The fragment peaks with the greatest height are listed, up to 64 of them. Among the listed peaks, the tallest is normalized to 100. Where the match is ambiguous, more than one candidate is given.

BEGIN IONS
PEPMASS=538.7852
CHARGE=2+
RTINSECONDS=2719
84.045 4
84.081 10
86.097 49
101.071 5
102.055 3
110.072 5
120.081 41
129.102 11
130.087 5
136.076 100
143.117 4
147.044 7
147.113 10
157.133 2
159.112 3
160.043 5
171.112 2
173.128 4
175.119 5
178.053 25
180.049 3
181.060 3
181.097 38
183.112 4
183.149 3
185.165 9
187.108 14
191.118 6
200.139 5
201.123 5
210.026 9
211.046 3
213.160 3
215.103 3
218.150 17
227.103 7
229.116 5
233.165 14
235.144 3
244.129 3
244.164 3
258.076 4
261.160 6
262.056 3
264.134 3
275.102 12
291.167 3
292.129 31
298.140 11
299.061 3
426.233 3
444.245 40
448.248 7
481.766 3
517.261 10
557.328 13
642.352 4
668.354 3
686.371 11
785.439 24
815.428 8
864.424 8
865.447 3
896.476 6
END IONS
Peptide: YQVELPEAK (99%)
PTMs: none
Calculated mass: 1075.5550 Da
Backbone bonds with an ion: 6 of 8
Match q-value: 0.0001
Peaks accounted for: y1 (147.11), y2 (218.15), y4 (444.25), y5 (557.33), y6 (686.37), y7 (785.44), b2 (292.13), y1-H2O (129.10), y1-NH3 (130.09), y2-H2O (200.14), y2-NH3 (201.12), y4-H2O (426.23), y6-H2O (668.35), y8-NH3 (896.48), y8-H2O(2+) (448.25), b2-NH3 (275.10), a2 (264.13), int. PE (227.10), int. VE (229.12), int. PEA (298.14), imm E-H2O (84.05), imm K-NH3 (84.08), imm L/I (86.10), imm Q (101.07), imm E (102.06), imm Y (136.08)

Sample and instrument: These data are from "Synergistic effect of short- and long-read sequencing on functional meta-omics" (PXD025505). The study compares short-read, long-read and hybrid metagenomic assemblies for gene and protein prediction. For one human fecal sample from a healthy volunteer, metatranscriptomic and metaproteomic data were used to check the metagenome-based protein predictions. The single metaproteomic run is searched against the predicted protein databases. The sample: organism: human gut metagenome; material: feces; clinical group: healthy; extract: protein fraction from sequential DNA/RNA/protein extraction, in-gel tryptic digest. The protein sample was treated with trypsin for digestion. Acquired on Q Exactive HF.